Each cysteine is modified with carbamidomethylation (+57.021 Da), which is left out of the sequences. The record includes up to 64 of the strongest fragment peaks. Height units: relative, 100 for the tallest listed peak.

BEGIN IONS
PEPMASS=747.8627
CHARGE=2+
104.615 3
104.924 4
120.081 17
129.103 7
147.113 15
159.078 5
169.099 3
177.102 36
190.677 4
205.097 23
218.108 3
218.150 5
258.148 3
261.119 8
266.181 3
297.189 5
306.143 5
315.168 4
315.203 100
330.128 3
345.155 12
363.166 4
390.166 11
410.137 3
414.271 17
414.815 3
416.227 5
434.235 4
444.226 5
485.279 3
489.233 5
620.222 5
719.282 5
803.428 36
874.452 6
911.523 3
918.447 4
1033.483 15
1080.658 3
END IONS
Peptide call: GFTGVDDPYEVPAK (confidence 99%)
PTMs: none; Elemental formula: C68H99N15O23; Mass error: +4.7 ppm; Explained intensity: 83%; Bonds covered: 10 of 13; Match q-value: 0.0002; Protein: Sulfate adenylyltransferase (MET3, A0A2J8BT29); Precursor neutral mass: 1493.711 Da; Residues the ladder does not order: G1-F2, P8-E10
Labelled peaks:
- y3, 315.203
- y7, 803.428
- a2, 177.102
- b2, 205.097
- imm. F, 120.081
- y4, 414.271
- y1, 147.113
- y9, 1033.483
- b4-18, 345.155
- internal-PYE, 390.166
- y1-18, 129.103
- internal-PYEV, 489.233
- b5-18, 444.226
- y3-18, 297.189
- internal-TG, 159.078
- y2, 218.150
- b3, 306.143
- y8, 918.447
- b4, 363.166
- internal-PA, 169.099
- internal-VDD, 330.128

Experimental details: The sample under study is from Verticillium dahliae JR2. Sample details: strain: JR2; material: mycelium; medium: simulated xylem medium; time: 2 days; extract: GFP pull-down eluate. The peptides come from proteins digested with trypsin. Measurements were performed with Q Exactive HF as the instrument. Fragment m/z values are singly charged equivalents where a charge could be assigned, and as recorded otherwise.